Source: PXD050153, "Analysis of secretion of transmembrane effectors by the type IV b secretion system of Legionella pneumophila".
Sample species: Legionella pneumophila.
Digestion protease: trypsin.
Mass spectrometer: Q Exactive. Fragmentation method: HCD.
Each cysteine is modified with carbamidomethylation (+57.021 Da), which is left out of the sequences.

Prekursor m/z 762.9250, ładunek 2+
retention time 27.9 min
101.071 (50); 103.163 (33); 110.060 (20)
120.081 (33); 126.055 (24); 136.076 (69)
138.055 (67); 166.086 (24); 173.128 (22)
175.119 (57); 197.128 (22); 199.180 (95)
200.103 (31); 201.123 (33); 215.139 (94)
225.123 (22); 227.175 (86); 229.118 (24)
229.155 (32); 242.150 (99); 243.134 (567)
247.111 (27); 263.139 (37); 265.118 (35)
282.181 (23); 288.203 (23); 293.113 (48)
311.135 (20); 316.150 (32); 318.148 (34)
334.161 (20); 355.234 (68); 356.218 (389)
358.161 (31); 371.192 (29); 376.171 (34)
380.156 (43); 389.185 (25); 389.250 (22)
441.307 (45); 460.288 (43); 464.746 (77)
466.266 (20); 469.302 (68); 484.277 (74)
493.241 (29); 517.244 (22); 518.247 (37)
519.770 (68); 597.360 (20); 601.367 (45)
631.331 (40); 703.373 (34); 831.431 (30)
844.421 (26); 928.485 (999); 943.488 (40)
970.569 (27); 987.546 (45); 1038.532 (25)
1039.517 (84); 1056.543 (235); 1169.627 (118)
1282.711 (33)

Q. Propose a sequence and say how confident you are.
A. {"LEIIQPQNEATIR": 0.99}

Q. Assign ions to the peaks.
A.
175.12: y1
288.20: y2
389.25: y3
460.29: y4
703.37: y6
831.43: y7
928.49: y8
464.75: y8^2
1056.54: y9
1169.63: y10
1282.71: y11
243.13: b2
356.22: b3
469.30: b4
597.36: b5
1038.53: y9-18
1039.52: y9-17
519.77: y9-18^2
225.12: b2-18
215.14: a2
441.31: a4
199.18: internal II-28
227.18: internal II
242.15: internal IQ
355.23: internal IIQ
484.28: internal EIIQ
101.07: Imm-Q